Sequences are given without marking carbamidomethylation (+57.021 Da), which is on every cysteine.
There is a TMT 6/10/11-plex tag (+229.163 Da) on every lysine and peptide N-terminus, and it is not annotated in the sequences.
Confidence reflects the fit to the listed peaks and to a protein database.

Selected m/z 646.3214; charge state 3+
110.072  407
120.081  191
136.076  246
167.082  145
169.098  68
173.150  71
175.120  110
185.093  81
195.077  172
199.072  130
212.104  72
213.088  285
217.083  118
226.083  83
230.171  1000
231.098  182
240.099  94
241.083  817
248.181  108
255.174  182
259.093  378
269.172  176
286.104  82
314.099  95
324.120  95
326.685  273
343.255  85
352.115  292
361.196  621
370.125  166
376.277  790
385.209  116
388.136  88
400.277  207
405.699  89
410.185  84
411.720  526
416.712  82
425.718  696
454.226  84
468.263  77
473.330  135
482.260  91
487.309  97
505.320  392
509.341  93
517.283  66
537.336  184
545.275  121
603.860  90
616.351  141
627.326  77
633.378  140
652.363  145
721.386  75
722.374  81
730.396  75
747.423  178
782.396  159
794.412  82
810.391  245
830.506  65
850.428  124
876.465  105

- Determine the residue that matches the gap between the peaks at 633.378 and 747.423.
  The gap comes to 114.045. The residue that fits is asparagine (N), residue mass 114.043.

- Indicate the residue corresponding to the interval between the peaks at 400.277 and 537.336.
  A residue mass of 137.059, that of histidine (H), matches the observed gap of 137.059.

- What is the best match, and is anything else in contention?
  IGHDS(ph)ELENQEK (almost certain)

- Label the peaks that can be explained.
  cleaved tag 230.171
y1 376.277
b6-98(2+) 425.718
b5-98(2+) 361.196
Imm-H 110.072
y2 505.320
b4(2+) 326.685
b2 400.277
b3 537.336
y4 747.423
b3(2+) 269.172
b4 652.363
y3-17 616.351
y3 633.378
b6-98 850.428
y5 876.465
y2-18 487.309
a3 509.341
b7-98(2+) 482.260
b1 343.255
b5(2+) 410.185
b5-98 721.386
y4-17 730.396